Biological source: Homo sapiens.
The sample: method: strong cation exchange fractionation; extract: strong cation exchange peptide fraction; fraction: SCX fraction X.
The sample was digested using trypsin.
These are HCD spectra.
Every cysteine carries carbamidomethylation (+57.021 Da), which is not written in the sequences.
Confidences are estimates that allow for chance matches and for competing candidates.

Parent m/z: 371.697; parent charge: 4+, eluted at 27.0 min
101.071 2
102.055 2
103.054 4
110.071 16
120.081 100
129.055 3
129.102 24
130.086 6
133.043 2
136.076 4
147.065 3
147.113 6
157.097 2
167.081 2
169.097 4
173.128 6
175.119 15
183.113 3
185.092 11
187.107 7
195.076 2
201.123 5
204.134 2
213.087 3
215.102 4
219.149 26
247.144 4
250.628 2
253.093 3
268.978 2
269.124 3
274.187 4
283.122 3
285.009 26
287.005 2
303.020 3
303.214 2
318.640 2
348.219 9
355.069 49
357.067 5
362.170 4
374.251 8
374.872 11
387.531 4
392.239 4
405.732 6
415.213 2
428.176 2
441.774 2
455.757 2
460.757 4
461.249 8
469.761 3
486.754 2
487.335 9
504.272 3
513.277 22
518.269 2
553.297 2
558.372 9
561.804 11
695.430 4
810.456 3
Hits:
* FVDPSQDHALAKR - 99%
Matched intensity: 61%
Source protein: Afadin (AFDN, P55196)
Location: 499-511
Precursor neutral mass: 1482.759 Da
Order not shown by the fragments: F1-V2
Marked peaks: 175.119 = y1 +R; 303.214 = y2 +K; 374.251 = y3 +A; 487.335 = y4 +L; 558.372 = y5 +A; 695.430 = y6 +H; 348.219 = y6^2; 810.456 = y7 +D; 405.732 = y7^2; 469.761 = y8^2 +Q; 513.277 = y9^2 +S; 561.804 = y10^2 +P; 374.872 = y10^3; 247.144 = b2 +FV; 362.170 = b3 +D; 460.757 = y8-H2O^2; 461.249 = y8-NH3^2; 504.272 = y9-H2O^2; 219.149 = a2; 157.097 = int. PS-CO; 167.081 = int. PS-H2O; 185.092 = int. PS; 187.107 = int. VD-CO; 213.087 = int. DP; 215.102 = int. VD; 253.093 = int. DH; 428.176 = int. DPSQ; 101.071 = imm. Q; 110.071 = imm. H; 120.081 = imm. F